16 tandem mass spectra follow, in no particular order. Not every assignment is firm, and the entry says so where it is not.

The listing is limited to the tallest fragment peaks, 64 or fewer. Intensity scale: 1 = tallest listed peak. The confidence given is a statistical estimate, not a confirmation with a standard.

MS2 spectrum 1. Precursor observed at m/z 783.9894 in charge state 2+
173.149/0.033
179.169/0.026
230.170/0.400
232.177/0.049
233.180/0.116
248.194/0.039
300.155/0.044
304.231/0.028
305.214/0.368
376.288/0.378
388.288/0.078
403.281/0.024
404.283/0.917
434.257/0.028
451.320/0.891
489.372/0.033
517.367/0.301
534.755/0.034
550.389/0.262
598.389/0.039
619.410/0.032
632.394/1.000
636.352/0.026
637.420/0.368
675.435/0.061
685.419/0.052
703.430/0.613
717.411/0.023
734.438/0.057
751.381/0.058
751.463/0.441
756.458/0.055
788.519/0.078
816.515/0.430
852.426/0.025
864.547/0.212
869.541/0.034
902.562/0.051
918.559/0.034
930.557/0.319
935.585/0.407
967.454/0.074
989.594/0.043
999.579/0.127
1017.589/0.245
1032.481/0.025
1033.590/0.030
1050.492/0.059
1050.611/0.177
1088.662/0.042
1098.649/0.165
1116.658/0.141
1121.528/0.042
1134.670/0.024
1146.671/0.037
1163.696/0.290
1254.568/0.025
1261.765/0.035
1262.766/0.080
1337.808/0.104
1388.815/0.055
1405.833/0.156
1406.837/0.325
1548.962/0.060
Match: (tmtpro)-VLDALNSVK(tmtpro)
ID confidence: 99%
Runners-up: none found
Species: Mus musculus; Order not shown by the fragments: none
Marked peaks:
ion	m/z
internal-LDA	300.155
tag ion	305.214
a1+	376.288
b1+	404.283
y1+	451.320
a2+	489.372
b2+	517.367
y2+	550.389
y3-H2O+	619.410
b3+	632.394
y3+	637.420
a4+	675.435
b4-H2O+	685.419
b4+	703.430
y4-NH3+	734.438
y4+	751.463
a5+	788.519
b5+	816.515
y5+	864.547
a6+	902.562
y6-NH3+	918.559
b6+	930.557
y6+	935.585
a7+	989.594
b7-H2O+	999.579
b7+	1017.589
y7-NH3+	1033.590
y7+	1050.611
a8+	1088.662
b8-H2O+	1098.649
b8+	1116.658
y8-NH3+	1146.671
y8+	1163.696

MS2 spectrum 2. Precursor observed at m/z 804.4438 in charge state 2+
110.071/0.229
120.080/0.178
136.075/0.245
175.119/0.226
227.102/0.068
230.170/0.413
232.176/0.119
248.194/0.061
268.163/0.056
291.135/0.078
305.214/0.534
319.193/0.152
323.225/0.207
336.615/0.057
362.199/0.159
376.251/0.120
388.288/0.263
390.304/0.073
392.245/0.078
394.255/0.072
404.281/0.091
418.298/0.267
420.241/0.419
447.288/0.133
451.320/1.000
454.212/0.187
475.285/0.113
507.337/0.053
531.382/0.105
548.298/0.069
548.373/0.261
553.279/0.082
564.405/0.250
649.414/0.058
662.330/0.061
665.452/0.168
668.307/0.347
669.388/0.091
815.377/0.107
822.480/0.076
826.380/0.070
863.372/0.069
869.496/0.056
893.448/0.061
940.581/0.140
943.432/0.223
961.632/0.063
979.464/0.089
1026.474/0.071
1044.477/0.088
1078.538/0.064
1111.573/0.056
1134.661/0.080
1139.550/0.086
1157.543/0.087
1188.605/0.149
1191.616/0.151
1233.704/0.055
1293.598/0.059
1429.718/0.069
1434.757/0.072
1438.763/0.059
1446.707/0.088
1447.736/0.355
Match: [+304.2071]-C[+45.9877]VDFQTLK[+304.2071]
ID confidence: 90%
Runners-up: none found
Species: Mus musculus
Marked peaks:
ion	m/z
imm F	120.080
tag ion	305.214
y1+	451.320
b1+	454.212
b2+	553.279
y2+	564.405
y3+	665.452
b3+	668.307
b4+	815.377
y5+	940.581
b5+	943.432
b6-H2O+	1026.474
b6+	1044.477
b7-H2O+	1139.550

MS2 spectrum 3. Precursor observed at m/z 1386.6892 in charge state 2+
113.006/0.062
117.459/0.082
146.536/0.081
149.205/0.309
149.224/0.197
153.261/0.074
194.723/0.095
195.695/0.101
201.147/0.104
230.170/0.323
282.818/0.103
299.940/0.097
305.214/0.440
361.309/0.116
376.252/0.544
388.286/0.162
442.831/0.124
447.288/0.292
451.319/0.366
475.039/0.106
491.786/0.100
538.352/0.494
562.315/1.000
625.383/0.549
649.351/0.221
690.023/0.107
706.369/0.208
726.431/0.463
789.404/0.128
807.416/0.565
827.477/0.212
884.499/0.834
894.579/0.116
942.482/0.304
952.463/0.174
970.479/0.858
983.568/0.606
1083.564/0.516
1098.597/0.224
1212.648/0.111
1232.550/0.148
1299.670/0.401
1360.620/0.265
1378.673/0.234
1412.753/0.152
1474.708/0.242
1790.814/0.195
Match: [+304.2071]-AADSGTYIC[+45.9877]QLSNDVGTTSSK[+304.2071]
ID confidence: 90%
Runners-up: none found
Species: Mus musculus
Marked peaks:
ion	m/z
tag ion	305.214
b1+	376.252
b2+	447.288
y1+	451.319
y2+	538.352
b3+	562.315
y3+	625.383
b4+	649.351
b5+	706.369
y4+	726.431
b6-H2O+	789.404
b6+	807.416
y5+	827.477
y6+	884.499
a7+	942.482
b7-H2O+	952.463
b7+	970.479
y7+	983.568
b8+	1083.564
y8+	1098.597
y9+	1212.648
b9+	1232.550
y10+	1299.670
b10+	1360.620
y11+	1412.753

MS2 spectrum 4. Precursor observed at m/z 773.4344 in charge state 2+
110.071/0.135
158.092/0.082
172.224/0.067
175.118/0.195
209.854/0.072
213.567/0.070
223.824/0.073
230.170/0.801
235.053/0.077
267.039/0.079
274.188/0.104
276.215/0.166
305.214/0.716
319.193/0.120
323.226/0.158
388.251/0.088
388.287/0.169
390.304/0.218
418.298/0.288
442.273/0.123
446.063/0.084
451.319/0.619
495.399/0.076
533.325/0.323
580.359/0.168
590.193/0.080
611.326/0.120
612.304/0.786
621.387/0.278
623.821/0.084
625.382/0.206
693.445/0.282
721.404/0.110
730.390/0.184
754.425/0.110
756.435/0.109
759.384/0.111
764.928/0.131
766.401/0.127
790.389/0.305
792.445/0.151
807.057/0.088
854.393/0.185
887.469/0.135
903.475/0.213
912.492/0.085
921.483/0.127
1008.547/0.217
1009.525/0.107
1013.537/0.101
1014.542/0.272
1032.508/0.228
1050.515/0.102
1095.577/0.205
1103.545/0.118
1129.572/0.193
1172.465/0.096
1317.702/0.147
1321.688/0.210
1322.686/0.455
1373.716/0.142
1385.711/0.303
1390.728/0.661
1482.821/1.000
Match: (tmtpro)-IDTSAESSK(tmtpro)
ID confidence: 99%
Runners-up: none found
Species: Mus musculus; Order not shown by the fragments: none
Marked peaks:
ion	m/z
tag ion	305.214
a1+	390.304
b1+	418.298
y1+	451.319
b2+	533.325
y3+	625.382
b4+	721.404
y4+	754.425
b5+	792.445
b6-H2O+	903.475
y6+	912.492
b6+	921.483
y7+	1013.537

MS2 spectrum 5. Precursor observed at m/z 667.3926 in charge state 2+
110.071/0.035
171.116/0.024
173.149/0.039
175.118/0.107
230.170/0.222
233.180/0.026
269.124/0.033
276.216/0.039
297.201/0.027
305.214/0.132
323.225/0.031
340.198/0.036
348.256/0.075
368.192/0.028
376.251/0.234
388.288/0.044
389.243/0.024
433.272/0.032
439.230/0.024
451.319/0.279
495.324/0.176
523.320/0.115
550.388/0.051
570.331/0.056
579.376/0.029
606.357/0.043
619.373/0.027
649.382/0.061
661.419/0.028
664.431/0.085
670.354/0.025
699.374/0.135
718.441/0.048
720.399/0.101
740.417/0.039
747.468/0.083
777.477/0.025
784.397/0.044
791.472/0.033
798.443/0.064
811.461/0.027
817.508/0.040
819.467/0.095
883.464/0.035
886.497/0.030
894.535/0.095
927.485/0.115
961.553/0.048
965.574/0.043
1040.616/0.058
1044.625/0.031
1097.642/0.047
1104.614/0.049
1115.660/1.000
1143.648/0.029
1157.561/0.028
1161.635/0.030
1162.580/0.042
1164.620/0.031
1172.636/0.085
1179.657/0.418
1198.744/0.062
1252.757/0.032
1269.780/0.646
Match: (tmtpro)-GVSAVVVGADR
ID confidence: 70%
Runners-up: none found
Marked peaks:
ion	m/z
y1+	175.118
tag ion	305.214
b4+	619.373
b5+	718.441
b6+	817.508
b9+	1044.625

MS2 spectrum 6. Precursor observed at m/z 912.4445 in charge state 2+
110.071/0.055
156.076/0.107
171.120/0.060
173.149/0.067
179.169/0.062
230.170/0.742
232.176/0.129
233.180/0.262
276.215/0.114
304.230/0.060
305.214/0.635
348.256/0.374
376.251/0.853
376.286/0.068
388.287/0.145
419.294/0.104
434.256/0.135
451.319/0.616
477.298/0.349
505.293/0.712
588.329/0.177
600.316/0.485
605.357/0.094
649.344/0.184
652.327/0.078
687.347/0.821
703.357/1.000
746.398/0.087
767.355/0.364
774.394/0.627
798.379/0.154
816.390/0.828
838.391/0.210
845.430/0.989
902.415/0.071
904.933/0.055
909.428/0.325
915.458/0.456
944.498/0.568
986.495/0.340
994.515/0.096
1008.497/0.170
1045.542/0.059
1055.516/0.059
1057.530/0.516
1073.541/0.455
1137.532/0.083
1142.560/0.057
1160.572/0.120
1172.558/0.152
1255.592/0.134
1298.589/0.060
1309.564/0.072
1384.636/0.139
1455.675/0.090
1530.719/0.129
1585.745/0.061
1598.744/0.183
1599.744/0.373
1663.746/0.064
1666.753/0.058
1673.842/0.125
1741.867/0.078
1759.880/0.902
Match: [+304.2071]-AEM[+15.9949]DAAVESC[+45.9877]K[+304.2071]
ID confidence: 90%
Runners-up: none found
Species: Mus musculus
Marked peaks:
ion	m/z
tag ion	305.214
a1+	348.256
b1+	376.251
y1+	451.319
a2+	477.298
b2+	505.293
b3-CH4SO+	588.329
y2+	600.316
b3+	652.327
y3+	687.347
b4-CH4SO+	703.357
b4+	767.355
b5-CH4SO+	774.394
y4-H2O+	798.379
y4+	816.390
b5+	838.391
b6-CH4SO+	845.430
b6+	909.428
y5+	915.458
b7-CH4SO+	944.498
y6+	986.495
b7+	1008.497
y7+	1057.530
b8-CH4SO+	1073.541
b8+	1137.532
b9-CH4SO+	1160.572
y8+	1172.558
y9-CH4SO+	1255.592
b10-CH4SO+	1309.564
y10-CH4SO+	1384.636

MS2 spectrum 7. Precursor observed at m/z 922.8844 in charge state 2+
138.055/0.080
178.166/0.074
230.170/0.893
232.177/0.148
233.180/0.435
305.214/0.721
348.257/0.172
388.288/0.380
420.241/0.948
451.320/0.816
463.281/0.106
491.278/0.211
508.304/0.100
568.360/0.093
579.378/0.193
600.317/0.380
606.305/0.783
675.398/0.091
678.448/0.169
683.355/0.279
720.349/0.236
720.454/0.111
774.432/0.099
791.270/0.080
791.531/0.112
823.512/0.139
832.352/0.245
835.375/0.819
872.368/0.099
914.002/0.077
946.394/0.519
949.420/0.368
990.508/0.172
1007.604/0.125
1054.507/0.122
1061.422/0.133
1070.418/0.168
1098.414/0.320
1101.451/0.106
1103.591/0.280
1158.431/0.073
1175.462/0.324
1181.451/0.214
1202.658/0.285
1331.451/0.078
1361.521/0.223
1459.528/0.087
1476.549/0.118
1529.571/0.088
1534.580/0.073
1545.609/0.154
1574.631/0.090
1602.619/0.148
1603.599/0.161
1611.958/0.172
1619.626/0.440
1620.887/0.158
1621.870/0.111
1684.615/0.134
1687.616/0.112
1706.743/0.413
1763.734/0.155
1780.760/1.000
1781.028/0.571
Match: [+304.2071]-DADNDNC[+45.9877]M[+15.9949]C[+45.9877]K[+304.2071]
ID confidence: 90%
Runners-up: none found
Marked peaks:
ion	m/z
tag ion	305.214
b1+	420.241
y1+	451.320
a2+	463.281
b2+	491.278
y2+	600.317
b3+	606.305
y3-CH4SO+	683.355
b4+	720.349
y4-CH4SO+	832.352
b5+	835.375
y5-CH4SO+	946.394
b6+	949.420
y6-CH4SO+	1061.422
a7+	1070.418
b7+	1098.414
y7-CH4SO+	1175.462
b8-CH4SO+	1181.451
y9-CH4SO+	1361.521

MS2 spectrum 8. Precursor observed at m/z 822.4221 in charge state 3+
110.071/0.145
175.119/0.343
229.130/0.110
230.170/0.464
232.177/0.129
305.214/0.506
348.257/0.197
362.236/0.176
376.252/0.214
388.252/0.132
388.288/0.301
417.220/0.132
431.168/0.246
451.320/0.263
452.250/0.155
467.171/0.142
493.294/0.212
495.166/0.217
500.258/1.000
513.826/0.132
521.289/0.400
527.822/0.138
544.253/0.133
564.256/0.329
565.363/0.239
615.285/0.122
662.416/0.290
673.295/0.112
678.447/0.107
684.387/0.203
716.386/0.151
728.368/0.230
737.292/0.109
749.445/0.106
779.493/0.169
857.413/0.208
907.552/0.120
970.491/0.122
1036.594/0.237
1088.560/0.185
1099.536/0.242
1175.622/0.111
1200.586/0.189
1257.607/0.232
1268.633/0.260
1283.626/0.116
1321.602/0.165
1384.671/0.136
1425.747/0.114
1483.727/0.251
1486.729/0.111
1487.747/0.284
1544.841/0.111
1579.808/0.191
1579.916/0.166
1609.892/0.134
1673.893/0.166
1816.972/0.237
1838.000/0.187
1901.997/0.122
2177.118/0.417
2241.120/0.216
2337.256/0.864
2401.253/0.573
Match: (tmtpro)-TDK(tmtpro)TM(ox)TELEIDM(ox)NQR
ID confidence: 90%
Runners-up: none found
Species: Mus musculus; Order not shown by the fragments: T1-D2, K3-T4, M5-E7, I10-D11, N13-Q14
Marked peaks:
ion	m/z
y1+	175.119
tag ion	305.214
y3+	417.220
a2+	493.294
y4-CH4SO+	500.258
b2+	521.289
b4++	527.822
y4+	564.256
y5-CH4SO+	615.285
b7++	716.386
y6-CH4SO+	728.368
y7-CH4SO+	857.413
y8-CH4SO+	970.491
y9-CH4SO+	1099.536
y10-CH4SO+	1200.586
b8+	1544.841
b9-CH4SO+	1609.892
b9+	1673.893
b11-CH4SO+	1838.000
b11+	1901.997

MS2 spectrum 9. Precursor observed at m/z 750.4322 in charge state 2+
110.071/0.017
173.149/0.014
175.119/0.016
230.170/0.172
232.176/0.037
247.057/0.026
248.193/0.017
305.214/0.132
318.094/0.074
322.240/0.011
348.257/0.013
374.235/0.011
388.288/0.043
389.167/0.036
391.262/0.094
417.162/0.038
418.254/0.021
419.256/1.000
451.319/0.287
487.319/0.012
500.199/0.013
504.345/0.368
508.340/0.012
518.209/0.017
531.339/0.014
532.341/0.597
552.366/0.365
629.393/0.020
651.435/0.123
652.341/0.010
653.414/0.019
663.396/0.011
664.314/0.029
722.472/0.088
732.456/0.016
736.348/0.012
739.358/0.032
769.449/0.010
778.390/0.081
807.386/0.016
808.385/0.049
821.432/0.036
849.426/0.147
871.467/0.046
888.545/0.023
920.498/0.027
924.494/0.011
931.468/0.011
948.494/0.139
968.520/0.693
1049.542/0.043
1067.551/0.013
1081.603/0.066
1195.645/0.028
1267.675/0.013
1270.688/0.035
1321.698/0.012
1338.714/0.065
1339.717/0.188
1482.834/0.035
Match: [+304.2071]-NIPC[+45.9877]AVTK[+304.2071]
ID confidence: 90%
Runners-up: none found
Species: Mus musculus
Marked peaks:
ion	m/z
internal-PC[+45.9877]	247.057
tag ion	305.214
internal-PC[+45.9877]A	318.094
a1+	391.262
internal-PC[+45.9877]AV	417.162
b1+	419.256
y1+	451.319
a2+	504.345
internal-PC[+45.9877]AVT	518.209
b2+	532.341
y2+	552.366
b3+	629.393
y3+	651.435
y4+	722.472
b4+	778.390
a5+	821.432
b5+	849.426
y5+	871.467
a6+	920.498
b6-NH3+	931.468
b6+	948.494
y6+	968.520
b7+	1049.542
y7+	1081.603

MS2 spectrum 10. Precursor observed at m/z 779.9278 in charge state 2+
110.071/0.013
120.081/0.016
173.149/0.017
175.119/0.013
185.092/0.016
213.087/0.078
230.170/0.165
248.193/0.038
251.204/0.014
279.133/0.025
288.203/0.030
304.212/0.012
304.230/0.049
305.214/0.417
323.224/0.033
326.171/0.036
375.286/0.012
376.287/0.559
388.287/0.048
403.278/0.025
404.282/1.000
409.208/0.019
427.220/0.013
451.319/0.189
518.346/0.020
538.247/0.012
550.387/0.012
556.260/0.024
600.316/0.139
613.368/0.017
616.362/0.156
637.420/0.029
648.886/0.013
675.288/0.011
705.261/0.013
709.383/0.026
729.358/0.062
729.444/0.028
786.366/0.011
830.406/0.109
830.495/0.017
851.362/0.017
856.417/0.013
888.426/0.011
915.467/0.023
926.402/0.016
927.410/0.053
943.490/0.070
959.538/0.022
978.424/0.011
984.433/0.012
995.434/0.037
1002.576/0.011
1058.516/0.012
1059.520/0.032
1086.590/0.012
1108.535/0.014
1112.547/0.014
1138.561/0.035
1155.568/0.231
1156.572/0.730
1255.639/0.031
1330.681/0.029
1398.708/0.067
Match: [+304.2071]-VPDITEC[+45.9877]K[+304.2071]
ID confidence: 90%
Runners-up: none found
Species: Mus musculus
Marked peaks:
ion	m/z
internal-PD-CO	185.092
internal-PD	213.087
tag ion	305.214
internal-PDI	326.171
a1+	376.287
b1+	404.282
internal-PDIT	427.220
y1+	451.319
internal-PDITE	556.260
y2+	600.316
b3+	616.362
internal-PDITEC[+45.9877]	705.261
y3+	729.358
b4+	729.444
y4+	830.406
b5+	830.495
y5+	943.490
b6+	959.538
y6+	1058.516
b7+	1108.535
y7+	1155.568

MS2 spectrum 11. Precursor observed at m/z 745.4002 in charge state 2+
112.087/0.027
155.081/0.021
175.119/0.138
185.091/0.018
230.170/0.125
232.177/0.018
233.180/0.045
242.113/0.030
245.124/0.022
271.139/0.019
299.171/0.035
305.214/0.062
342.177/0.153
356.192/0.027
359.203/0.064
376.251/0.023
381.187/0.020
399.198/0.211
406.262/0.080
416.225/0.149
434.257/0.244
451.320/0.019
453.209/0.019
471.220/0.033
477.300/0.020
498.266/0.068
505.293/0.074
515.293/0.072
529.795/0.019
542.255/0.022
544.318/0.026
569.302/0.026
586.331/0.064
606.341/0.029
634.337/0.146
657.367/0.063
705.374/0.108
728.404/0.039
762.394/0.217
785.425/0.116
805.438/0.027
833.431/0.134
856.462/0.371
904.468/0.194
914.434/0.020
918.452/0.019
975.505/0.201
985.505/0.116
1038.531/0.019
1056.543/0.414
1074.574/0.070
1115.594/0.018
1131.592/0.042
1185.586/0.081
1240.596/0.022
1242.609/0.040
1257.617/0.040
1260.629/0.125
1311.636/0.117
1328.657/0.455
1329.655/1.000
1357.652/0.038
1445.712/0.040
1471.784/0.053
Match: (tmtpro)-EAEAGAAAVGPSR
ID confidence: 99%
Runners-up: none found
Species: Mus musculus; Order not shown by the fragments: P11-S12
Marked peaks:
ion	m/z
imm R-NH3	112.087
internal-GP	155.081
y1+	175.119
internal-PS	185.091
internal-GPS	242.113
y2-NH3+	245.124
internal-AGAA	271.139
internal-AAVG	299.171
tag ion	305.214
y3-NH3+	342.177
y8-NH3++	356.192
y3+	359.203
y4-NH3+	399.198
a1+	406.262
y4+	416.225
b1+	434.257
a2+	477.300
y5-NH3+	498.266
b2+	505.293
y5+	515.293
y6-NH3+	569.302
y6+	586.331
a3+	606.341
b3+	634.337
y7+	657.367
b4+	705.374
y8+	728.404
b5+	762.394
y9+	785.425
a6+	805.438
b6+	833.431
y10+	856.462
b7+	904.468
b8+	975.505
y11+	985.505
y12-H2O+	1038.531
y12+	1056.543
b9+	1074.574
b10+	1131.592

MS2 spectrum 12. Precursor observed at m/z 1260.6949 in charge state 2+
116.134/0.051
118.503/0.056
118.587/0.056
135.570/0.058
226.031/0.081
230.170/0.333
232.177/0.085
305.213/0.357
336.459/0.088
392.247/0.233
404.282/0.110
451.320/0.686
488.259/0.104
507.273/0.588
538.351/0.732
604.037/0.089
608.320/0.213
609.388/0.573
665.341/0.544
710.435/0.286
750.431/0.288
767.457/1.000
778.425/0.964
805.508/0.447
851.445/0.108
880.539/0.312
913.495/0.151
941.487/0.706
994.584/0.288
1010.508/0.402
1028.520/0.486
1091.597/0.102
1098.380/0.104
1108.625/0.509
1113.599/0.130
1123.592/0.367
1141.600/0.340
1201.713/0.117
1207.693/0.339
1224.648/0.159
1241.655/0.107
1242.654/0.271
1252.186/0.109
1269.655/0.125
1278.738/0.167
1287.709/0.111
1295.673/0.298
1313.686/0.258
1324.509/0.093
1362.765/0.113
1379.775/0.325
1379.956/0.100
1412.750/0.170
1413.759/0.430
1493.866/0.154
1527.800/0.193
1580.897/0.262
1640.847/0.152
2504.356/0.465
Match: (tmtpro)-SDTGLYSITAVNNLGTASK(tmtpro)
ID confidence: 99%
Runners-up: none found
Species: Mus musculus; Order not shown by the fragments: none
Marked peaks:
ion	m/z
tag ion	305.213
b1+	392.247
y1+	451.320
b2+	507.273
y2+	538.351
b3+	608.320
y3+	609.388
b4+	665.341
y4+	710.435
y5-NH3+	750.431
y5+	767.457
b5+	778.425
y6+	880.539
a6+	913.495
b6+	941.487
y7+	994.584
b7-H2O+	1010.508
b7+	1028.520
y8-NH3+	1091.597
y8+	1108.625
b8-H2O+	1123.592
b8+	1141.600
y9+	1207.693
b9-H2O+	1224.648
b9+	1242.654
parent-NH3++	1252.186
y10+	1278.738
b10-H2O+	1295.673
b10+	1313.686
y11+	1379.775
b11+	1412.750
b13+	1640.847

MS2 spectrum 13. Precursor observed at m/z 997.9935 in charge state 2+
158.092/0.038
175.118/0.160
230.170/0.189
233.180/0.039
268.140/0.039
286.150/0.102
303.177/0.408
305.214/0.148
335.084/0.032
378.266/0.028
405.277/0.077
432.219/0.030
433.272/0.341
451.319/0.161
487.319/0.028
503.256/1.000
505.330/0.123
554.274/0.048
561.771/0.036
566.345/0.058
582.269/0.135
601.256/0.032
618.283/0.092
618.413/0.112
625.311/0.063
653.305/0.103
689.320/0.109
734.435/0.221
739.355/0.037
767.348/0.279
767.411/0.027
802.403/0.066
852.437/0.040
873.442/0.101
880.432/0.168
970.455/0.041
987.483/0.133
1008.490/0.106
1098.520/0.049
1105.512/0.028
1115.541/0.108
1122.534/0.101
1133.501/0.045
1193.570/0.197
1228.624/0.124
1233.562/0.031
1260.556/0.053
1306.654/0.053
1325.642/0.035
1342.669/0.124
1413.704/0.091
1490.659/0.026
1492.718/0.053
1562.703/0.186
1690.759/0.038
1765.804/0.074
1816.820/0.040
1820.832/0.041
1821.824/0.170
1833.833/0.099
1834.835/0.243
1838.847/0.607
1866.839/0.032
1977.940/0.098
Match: [+304.2071]-QC[+45.9877]ANLQNAIADAEQR
ID confidence: 90%
Runners-up: none found
Species: Homo sapiens
Marked peaks:
ion	m/z
y1-NH3+	158.092
y1+	175.118
y2-NH3+	286.150
y2+	303.177
tag ion	305.214
internal-C[+45.9877]AN	335.084
a1+	405.277
y3+	432.219
b1+	433.272
y4+	503.256
a2+	554.274
b2+	582.269
y5-NH3+	601.256
y5+	618.283
a3+	625.311
b3+	653.305
y6+	689.320
a4+	739.355
b4+	767.348
y7+	802.403
a5+	852.437
y8+	873.442
b5+	880.432
y9-NH3+	970.455
y9+	987.483
b6+	1008.490
y10-NH3+	1098.520
b7-NH3+	1105.512
y10+	1115.541
b7+	1122.534
b8+	1193.570
y11+	1228.624
b9+	1306.654
y12-NH3+	1325.642
y12+	1342.669
y13+	1413.704
b11+	1492.718
y14+	1562.703

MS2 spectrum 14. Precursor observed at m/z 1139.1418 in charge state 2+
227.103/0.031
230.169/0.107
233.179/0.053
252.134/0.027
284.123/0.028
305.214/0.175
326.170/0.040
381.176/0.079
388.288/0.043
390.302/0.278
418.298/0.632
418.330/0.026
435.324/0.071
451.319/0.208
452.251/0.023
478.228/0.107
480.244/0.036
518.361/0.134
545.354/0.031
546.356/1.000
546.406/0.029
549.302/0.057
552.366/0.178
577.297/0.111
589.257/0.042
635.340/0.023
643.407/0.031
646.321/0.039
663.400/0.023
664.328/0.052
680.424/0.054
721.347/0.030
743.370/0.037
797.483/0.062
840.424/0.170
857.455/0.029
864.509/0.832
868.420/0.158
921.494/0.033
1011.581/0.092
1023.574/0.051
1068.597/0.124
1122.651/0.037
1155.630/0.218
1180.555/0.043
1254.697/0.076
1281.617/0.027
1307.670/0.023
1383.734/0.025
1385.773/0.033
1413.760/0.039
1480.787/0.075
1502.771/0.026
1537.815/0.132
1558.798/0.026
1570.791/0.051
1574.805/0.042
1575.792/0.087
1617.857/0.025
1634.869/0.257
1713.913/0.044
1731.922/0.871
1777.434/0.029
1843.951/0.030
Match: (tmtpro)-LQPPGPEVSGFPSQTK(tmtpro)
ID confidence: 99%
Runners-up: none found
Species: Mus musculus; Order not shown by the fragments: P12-S13
Marked peaks:
ion	m/z
internal-PE	227.103
internal-PPG	252.134
internal-GPE	284.123
tag ion	305.214
internal-PEV	326.170
internal-PGPE	381.176
a1+	390.302
b1+	418.298
y1+	451.319
internal-PPGPE	478.228
internal-PGPEV	480.244
a2+	518.361
b2+	546.356
y2+	552.366
internal-PPGPEV	577.297
b3+	643.407
y3-NH3+	663.400
y3+	680.424
b5+	797.483
y14-H2O++	857.455
y5+	864.509
y15-H2O++	921.494
y6+	1011.581
b7+	1023.574
y7+	1068.597
b8+	1122.651
y8+	1155.630
y9+	1254.697
y10+	1383.734
a11+	1385.773
b11+	1413.760
y11+	1480.787
y12+	1537.815
y13+	1634.869
y14-H2O+	1713.913
y14+	1731.922

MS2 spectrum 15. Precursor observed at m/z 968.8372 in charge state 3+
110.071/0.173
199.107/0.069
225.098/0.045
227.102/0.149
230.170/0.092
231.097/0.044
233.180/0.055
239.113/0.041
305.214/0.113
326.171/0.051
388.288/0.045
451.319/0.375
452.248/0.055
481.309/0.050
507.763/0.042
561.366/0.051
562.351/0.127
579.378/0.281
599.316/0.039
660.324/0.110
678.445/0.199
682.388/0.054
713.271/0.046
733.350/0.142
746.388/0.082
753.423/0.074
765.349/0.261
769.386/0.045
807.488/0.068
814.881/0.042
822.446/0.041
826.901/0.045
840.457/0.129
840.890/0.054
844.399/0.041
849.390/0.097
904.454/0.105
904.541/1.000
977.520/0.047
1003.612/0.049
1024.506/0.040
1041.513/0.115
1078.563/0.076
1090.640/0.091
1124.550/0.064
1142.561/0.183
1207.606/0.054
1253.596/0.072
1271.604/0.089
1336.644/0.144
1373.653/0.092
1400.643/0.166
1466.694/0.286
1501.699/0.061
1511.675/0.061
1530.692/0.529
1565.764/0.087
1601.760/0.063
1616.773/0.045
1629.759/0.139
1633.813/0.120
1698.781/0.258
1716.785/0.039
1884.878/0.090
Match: (tmtpro)-M(ox)FFASHTEEEVSVSVPEVQK(tmtpro)
ID confidence: 99%
Runners-up: none found
Species: Mus musculus; Order not shown by the fragments: A4-S5, S12-V13
Marked peaks:
ion	m/z
imm H	110.071
internal-PE-CO	199.107
internal-SH	225.098
internal-PE	227.102
internal-TE	231.097
internal-HT	239.113
tag ion	305.214
internal-VPE	326.171
y1+	451.319
b1+	452.248
y2-H2O+	561.366
y2-NH3+	562.351
y2+	579.378
b2+	599.316
y3+	678.445
b3-CH4SO+	682.388
b3+	746.388
b4-CH4SO+	753.423
b10++	765.349
y4+	807.488
b11++	814.881
b5-CH4SO+	840.457
b12-H2O++	849.390
b5+	904.454
y5+	904.541
b6-CH4SO+	977.520
y6+	1003.612
b6+	1041.513
b7-CH4SO+	1078.563
y7+	1090.640
b7-H2O+	1124.550
b7+	1142.561
b8-CH4SO+	1207.606
b8-H2O+	1253.596
b8+	1271.604
b9-CH4SO+	1336.644
b9+	1400.643
b10-H2O+	1511.675

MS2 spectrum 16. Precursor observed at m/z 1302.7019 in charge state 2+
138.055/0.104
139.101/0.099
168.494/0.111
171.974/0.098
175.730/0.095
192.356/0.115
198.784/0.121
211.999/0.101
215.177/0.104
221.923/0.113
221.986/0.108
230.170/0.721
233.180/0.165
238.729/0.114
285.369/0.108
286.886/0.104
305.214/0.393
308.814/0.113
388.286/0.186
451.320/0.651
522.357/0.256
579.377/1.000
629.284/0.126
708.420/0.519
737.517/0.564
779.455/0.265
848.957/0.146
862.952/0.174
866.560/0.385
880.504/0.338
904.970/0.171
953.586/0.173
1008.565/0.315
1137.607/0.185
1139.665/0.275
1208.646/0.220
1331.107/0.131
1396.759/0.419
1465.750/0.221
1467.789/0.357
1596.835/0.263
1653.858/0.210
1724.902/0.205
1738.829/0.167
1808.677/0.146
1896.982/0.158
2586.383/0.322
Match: (tmtpro)-K(tmtpro)ESGEGAEAEGATAEGAK(tmtpro)
ID confidence: 99%
Runners-up: none found
Species: Mus musculus; Order not shown by the fragments: G4-E5, G6-E8
Marked peaks:
ion	m/z
tag ion	305.214
y1+	451.320
y2+	522.357
y3+	579.377
y4+	708.420
b1+	737.517
y5+	779.455
b12++	862.952
b2+	866.560
y6+	880.504
b13-NH3++	904.970
b3+	953.586
y8+	1008.565
y9+	1137.607
b5+	1139.665
y10+	1208.646
b8+	1396.759
y13+	1465.750
b9+	1467.789
b10+	1596.835
b11+	1653.858
b12+	1724.902
y16+	1738.829
b14+	1896.982

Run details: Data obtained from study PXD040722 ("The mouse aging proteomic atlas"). Biological source: Mus musculus. The peptides come from proteins digested with trypsin. Spectra from Orbitrap Fusion Lumos.